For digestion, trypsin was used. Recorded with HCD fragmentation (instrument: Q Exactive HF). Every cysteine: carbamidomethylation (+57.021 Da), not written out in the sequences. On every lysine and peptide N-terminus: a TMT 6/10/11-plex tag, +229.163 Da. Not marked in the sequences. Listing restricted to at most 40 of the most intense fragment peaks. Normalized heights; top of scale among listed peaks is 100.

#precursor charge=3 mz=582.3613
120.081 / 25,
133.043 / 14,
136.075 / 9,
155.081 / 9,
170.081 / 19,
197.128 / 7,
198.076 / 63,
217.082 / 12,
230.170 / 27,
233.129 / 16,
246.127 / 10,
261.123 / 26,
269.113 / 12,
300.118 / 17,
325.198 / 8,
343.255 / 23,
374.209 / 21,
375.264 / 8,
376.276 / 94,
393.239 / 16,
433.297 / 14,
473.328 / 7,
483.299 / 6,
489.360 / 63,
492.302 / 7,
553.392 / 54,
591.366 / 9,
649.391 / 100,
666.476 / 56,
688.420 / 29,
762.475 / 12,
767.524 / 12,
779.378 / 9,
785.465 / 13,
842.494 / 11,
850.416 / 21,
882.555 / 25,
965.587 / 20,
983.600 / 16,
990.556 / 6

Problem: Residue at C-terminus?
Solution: Lysine (K).

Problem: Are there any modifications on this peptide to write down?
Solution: Nope.

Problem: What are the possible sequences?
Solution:
  LPLLTDTLCLK, 99%

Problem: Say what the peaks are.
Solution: 133.043: imm(C(cam)), 217.082: internal TD, 230.170: intact tag, 325.198: y3++, 343.255: b1, 376.276: y1, 489.360: y2, 553.392: b3, 649.391: y3, 666.476: b4, 762.475: y4, 767.524: b5, 882.555: b6, 965.587: b7-H2O, 983.600: b7